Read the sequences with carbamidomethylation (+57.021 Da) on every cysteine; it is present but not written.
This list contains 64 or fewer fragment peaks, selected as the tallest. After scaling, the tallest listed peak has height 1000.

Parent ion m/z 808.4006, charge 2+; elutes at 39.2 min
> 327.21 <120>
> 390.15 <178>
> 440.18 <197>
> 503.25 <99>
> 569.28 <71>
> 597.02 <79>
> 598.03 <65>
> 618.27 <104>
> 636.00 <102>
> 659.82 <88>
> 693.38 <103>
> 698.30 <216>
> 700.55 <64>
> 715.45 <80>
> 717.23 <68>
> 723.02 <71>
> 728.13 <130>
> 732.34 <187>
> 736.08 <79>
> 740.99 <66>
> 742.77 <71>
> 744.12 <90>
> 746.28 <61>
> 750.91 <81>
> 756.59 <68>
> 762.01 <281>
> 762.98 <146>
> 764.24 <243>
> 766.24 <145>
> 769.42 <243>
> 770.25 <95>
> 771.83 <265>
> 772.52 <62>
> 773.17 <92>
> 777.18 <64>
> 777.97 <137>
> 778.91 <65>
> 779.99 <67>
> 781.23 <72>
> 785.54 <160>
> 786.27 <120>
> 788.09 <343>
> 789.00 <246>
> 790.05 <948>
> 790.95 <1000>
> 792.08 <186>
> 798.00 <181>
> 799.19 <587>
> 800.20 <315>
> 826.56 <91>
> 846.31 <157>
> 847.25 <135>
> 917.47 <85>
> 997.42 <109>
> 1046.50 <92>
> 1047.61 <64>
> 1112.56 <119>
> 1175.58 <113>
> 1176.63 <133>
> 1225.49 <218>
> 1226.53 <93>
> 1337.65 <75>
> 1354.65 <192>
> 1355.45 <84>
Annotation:
390.15  y3 +ENK
503.25  y4 +L
1176.63  y10
327.21  b3 +VRA
440.18  b4 +L
569.28  b5 +E
698.30  b6 +E
769.42  b7 +A
1337.65  b12-H2O
799.19  precursor-H2O++
770.25  b7 13C
Assignment: VRALEEANTELENK (near certain)
Monoisotopic mass: 1614.8213 Da
Intensity explained: 19%
Backbone bonds with an ion: 7 of 13
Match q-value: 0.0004
Protein's organism: Homo sapiens
Order not fixed by the main ion series: V1-A3, N8-E10, E12-K14

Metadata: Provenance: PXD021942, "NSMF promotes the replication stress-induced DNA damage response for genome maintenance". Taxon: Homo sapiens. Recorded for this sample: strain: HEK293T; material: cell lysate; extract: FLAG-M2 immunoprecipitation, in-gel digest. Cleaved with trypsin. Setup: Orbitrap Fusion Lumos, CID. The fragment scans are low resolution (about ±0.5 m/z).